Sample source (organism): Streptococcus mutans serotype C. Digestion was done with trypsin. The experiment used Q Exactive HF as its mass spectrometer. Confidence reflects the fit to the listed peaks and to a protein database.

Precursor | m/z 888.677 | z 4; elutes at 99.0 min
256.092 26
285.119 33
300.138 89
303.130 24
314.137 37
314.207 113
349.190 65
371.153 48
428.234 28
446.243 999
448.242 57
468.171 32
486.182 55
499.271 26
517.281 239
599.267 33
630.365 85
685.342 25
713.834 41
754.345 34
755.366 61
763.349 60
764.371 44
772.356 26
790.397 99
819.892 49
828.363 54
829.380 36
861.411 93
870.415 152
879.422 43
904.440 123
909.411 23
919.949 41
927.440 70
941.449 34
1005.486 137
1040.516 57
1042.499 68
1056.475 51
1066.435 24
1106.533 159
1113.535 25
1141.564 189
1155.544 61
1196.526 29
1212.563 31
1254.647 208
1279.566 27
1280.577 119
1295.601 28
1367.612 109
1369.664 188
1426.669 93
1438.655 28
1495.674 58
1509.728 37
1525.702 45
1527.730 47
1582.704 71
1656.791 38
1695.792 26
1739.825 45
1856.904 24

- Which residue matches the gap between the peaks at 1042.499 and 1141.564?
  A difference of 99.065 is observed; it matches valine (V), residue mass 99.068.

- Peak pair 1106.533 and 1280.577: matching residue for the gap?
  A gap of 174.044 fits cysteine (C) with propionamide, residue mass 174.046.

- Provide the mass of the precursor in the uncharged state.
  That works out to 3550.679 Da: (m/z − 1.00728) × 4.

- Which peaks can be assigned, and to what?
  {"y(3) +MAK": 349.19, "y(4) +P": 446.24, "y(5) +A": 517.28, "y(6) +L": 630.37, "y(8) +NC[+57.0215]": 904.44, "y(9) +T": 1005.49, "y(10) +T": 1106.53, "y(11) +C[+71.0371]": 1280.58, "y(12) +S": 1367.61, "y(13) +A": 1438.66, "y(14) +G": 1495.67, "y(15) +S": 1582.70, "y(16) +I": 1695.79, "b(3) +TIV": 314.21, "b(9)": 1042.50, "b(10) +V": 1141.56, "b(11) +L": 1254.65, "b(12) +D": 1369.66, "b(12)²⁺": 685.34, "b(14) +GT": 1527.73, "b(14)²⁺": 764.37, "b(15) +E": 1656.79, "b(16)²⁺ +T": 879.42, "b(17) +V": 1856.90, "y(4)-H2O": 428.23, "b(14)-H2O": 1509.73, "b(14)-H2O²⁺": 755.37, "b(15)-H2O²⁺": 819.89, "b(16)-H2O": 1739.83, "b(16)-H2O²⁺": 870.42, "b(17)-H2O²⁺": 919.95, "APM internal": 300.14, "SGAS internal": 303.13}

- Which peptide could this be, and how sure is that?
  TIVFNTNHDVLDGTETVISGASC[+71.0371]TTNC[+57.0215]LAPMAK - 90%

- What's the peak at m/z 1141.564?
  m/z 1141.564: b(10), the first 10 residues (TIVFNTNHDV), charge 1+.